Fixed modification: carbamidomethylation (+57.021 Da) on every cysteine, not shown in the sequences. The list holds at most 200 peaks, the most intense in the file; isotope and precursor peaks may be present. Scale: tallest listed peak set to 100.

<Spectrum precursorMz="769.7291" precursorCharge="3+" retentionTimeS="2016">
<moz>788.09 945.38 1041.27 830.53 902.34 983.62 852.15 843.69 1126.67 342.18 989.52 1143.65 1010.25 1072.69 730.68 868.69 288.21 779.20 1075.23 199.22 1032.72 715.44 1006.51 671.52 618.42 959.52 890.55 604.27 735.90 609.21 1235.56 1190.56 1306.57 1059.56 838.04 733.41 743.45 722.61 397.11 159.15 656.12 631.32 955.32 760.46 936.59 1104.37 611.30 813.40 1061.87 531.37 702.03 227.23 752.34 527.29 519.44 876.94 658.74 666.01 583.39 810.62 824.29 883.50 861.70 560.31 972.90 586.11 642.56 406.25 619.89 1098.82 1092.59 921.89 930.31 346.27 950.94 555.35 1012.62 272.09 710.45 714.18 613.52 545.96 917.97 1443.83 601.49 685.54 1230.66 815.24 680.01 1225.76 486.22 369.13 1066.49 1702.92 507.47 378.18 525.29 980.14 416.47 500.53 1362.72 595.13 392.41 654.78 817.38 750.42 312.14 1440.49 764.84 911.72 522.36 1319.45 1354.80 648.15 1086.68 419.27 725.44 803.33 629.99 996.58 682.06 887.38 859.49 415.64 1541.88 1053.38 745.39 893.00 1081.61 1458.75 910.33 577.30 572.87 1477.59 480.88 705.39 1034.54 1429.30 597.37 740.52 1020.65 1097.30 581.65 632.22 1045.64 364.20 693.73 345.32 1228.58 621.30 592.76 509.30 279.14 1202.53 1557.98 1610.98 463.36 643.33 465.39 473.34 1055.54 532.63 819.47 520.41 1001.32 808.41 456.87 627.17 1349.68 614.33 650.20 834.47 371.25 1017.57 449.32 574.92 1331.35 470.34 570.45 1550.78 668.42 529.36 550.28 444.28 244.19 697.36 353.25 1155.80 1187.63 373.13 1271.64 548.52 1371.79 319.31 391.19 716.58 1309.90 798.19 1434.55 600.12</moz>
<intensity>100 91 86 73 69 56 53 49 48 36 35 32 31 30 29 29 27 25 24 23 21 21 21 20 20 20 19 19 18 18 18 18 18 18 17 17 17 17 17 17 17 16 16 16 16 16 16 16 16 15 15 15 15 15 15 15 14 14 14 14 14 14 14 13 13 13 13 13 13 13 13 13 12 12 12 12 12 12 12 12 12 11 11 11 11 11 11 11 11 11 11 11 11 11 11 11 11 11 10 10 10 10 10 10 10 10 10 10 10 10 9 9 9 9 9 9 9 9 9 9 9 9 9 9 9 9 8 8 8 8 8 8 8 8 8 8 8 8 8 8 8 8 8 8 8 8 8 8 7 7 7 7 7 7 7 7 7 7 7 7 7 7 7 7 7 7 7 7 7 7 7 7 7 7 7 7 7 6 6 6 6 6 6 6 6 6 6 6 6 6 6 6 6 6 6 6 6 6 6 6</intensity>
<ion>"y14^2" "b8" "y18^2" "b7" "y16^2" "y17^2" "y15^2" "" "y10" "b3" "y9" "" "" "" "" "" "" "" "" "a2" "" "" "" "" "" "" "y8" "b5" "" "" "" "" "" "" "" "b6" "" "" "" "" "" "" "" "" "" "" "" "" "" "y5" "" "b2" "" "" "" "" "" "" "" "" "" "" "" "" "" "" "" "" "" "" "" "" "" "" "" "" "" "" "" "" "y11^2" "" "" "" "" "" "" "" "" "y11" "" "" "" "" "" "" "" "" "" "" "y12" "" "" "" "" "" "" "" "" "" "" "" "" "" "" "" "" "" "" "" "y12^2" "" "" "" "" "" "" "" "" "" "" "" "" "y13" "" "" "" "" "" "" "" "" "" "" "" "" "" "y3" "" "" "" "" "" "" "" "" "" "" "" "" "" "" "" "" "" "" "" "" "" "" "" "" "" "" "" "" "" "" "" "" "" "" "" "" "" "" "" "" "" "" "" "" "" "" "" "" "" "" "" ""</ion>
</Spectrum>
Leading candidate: ILDYVEPDHVHVMLDGEVVK
Reliability: secure, 99%
Also possible: none in contention
PTMs: none
Chemical formula: C104H163N25O32S
Theoretical neutral mass: 2306.1617 Da
Precursor mass error: +1.6 ppm

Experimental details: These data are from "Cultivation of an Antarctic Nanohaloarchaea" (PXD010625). Sample details: run type: fraction series; organism: Candidatus Nanohaloarchaeum antarcticus with Halorubrum lacusprofundi (enrichment co-culture); material: cells (whole cell protein extract); extract: SDS-PAGE gel slice, in-gel trypsin digest; fraction: gel slice below 52 kDa. Protease used: trypsin. The mass spectrometer was Orbitrap Fusion Lumos. Fragment masses are of low resolution, good to about 0.5 m/z.